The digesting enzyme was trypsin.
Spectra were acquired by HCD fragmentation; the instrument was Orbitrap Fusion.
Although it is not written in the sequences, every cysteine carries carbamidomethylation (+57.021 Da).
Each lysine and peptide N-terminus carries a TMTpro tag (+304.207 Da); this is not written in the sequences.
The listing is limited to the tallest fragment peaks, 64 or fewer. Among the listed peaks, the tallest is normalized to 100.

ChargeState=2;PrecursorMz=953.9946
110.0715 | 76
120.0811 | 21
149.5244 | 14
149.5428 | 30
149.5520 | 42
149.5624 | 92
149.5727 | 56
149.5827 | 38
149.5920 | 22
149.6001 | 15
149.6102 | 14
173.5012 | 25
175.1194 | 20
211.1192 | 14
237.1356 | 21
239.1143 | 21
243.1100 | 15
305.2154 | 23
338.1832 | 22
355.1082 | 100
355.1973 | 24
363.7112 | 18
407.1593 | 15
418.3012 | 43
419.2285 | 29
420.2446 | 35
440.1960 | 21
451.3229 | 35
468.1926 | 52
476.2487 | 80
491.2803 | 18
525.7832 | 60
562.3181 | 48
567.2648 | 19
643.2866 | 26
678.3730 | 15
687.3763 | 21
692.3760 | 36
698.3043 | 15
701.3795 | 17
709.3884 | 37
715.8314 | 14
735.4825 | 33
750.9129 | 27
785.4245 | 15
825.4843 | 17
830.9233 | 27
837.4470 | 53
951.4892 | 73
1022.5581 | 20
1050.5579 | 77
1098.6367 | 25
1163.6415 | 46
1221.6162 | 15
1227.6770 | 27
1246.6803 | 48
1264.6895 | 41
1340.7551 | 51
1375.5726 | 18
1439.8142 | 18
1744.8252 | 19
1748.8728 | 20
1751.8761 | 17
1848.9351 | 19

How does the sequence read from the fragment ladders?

From precursor m/z 953.9946 and charge 2+, the neutral mass comes to 1905.975 Da.

b series, N-terminal end first, starting from the mass of a proton (1.007):
b1 420.2446: +419.2373 = D with the terminal +304.21
b2 491.2803: +71.0357 = A
b3 562.3181: +71.0378 = A
b4 709.3884: +147.0703 = F
b5 837.4470: +128.0586 = Q
b6 951.4892: +114.0422 = N
b7 1050.5579: +99.0687 = V
b8 1163.6415: +113.0836 = L/I
b9 1264.6895: +101.0480 = T
The last b ion falls 624.28 short of MH+ minus water, which corresponds to a gap, left open

So far the sequence reads DAAFQNVLT[624.28], with masses in place of the unread parts. Each L may be isoleucine.

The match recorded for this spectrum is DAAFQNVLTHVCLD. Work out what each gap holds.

624.28 Da is HVC[+57.0215]LD, whose residues add up to 624.269.
Total: 1905.958 Da calculated, 1905.975 Da from the precursor.

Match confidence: 0.90
Labelled peaks: imm(H) (110.0715) | imm(F) (120.0811) | whole tag (305.2154) | int(THV) (338.1832) | y3 (407.1593) | b1 (420.2446) | b2 (491.2803) | b3 (562.3181) | y5 (643.2866) | b10-H2O 2+ (692.3760) | b10 2+ (701.3795) | b4 (709.3884) | b11 2+ (750.9129) | b12 2+ (830.9233) | b5 (837.4470) | b6 (951.4892) | a7 (1022.5581) | b7 (1050.5579) | b8 (1163.6415) | b9-H2O (1246.6803) | b9 (1264.6895)